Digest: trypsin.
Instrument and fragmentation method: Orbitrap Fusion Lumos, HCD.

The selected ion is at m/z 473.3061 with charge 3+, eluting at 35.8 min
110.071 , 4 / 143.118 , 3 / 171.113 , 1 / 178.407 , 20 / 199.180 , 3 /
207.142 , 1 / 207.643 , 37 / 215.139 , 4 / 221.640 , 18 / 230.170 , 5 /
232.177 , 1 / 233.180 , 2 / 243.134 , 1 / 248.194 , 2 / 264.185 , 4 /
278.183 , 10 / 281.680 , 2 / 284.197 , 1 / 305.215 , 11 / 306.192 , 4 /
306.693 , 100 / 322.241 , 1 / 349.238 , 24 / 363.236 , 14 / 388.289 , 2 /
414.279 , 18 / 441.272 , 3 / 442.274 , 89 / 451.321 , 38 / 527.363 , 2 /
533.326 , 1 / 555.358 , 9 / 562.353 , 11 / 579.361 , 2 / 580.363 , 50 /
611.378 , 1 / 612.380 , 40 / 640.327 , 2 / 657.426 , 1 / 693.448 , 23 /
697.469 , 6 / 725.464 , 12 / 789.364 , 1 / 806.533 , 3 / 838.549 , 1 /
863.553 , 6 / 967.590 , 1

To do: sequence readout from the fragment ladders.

The 3+ precursor at m/z 473.3061 corresponds to a neutral mass of 1416.896 Da.

Start at 19.018 (water plus a proton) and follow the y series from the C-terminus:
y1 451.321: +432.303 = K(+304.21)
y2 580.363: +129.042 = E
y3 693.448: +113.085 = L/I
y4 806.533: +113.085 = L/I
y5 863.553: +57.020 = G
MH+ - last y ion: 554.35 = possibly H + L/I, after taking off the terminal +304.21

b series (read from the N-terminus; start 1.007, a proton):
b1 442.274: +441.267 = H with the terminal +304.21
b2 555.358: +113.084 = L/I
b3 612.380: +57.022 = G
b4 725.464: +113.084 = L/I
b5 838.549: +113.085 = L/I
b6 967.590: +129.041 = E
What remains between the final b ion and the whole peptide (MH+, less water)? 432.30 = K(+304.21)

Spectrum assigned to (tmtpro)-HLGLLEK(tmtpro) (calc. 1416.895 Da). Caveat: nothing in these steps tells L from I.

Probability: 99%
Matched peaks:
- 451.32: y1 +K(tmtpro)
- 580.36: y2 +E
- 693.45: y3 +L
- 806.53: y4 +L
- 863.55: y5 +G
- 442.27: b1 +(tmtpro)-H
- 221.64: b1²⁺
- 555.36: b2 +L
- 278.18: b2²⁺
- 612.38: b3 +G
- 306.69: b3²⁺
- 725.46: b4 +L
- 363.24: b4²⁺
- 838.55: b5 +L
- 967.59: b6 +E
- 562.35: y2-H2O
- 281.68: y2-H2O²⁺
- 414.28: a1
- 527.36: a2
- 697.47: a4
- 143.12: internal LG-CO
- 171.11: internal LG
- 215.14: internal LE-CO
- 243.13: internal LE
- 284.20: internal LGL
- 110.07: immonium H
- 305.22: intact tag